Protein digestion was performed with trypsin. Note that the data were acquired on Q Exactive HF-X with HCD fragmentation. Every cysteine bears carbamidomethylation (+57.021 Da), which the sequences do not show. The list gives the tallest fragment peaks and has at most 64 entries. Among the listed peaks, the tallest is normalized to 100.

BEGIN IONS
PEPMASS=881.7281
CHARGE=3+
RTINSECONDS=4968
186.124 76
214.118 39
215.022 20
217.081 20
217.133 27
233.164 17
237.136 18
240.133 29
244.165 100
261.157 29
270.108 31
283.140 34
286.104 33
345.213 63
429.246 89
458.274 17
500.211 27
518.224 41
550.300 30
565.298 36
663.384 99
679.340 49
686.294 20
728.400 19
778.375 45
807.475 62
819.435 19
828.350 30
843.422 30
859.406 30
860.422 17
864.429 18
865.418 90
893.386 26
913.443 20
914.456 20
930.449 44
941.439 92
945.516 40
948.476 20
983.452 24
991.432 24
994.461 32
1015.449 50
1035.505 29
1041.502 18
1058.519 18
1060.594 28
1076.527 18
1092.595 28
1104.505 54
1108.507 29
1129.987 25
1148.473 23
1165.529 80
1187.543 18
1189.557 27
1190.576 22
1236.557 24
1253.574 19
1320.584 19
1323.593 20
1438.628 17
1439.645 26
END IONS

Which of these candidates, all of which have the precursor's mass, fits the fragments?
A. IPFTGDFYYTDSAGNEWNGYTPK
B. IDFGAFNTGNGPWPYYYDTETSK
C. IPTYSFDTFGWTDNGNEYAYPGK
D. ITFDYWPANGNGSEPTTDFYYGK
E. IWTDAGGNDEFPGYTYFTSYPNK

A fits best. Per candidate, the matched b and y ions number 15 for A, 1 for B, 1 for C, 4 for D and 1 for E.

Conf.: 99%
Fragment matches: y2 +PK = 244.165, y3 +T = 345.213, y5 +GY = 565.298, y6 +N = 679.340, y7 +W = 865.418, y8 +E = 994.461, y9 +N = 1108.507, y10 +G = 1165.529, y11 +A = 1236.557, y12 +S = 1323.593, y13 +D = 1438.628, b7 = 778.375, b8 +Y = 941.439, b9 +Y = 1104.505, b11 +TD = 1320.584, b10-H2O = 1187.543, a8 = 913.443, PFTGD internal = 518.224
Another precursor seems to contribute: NVEGSFPGDFTLGGNPFGSSWDAM(+15.99)SEETQASKR (4+, m/z 881.14): b2 = 214.118, y7 = 819.435, y8 = 948.476, y9 = 1035.505, y11 = 1253.574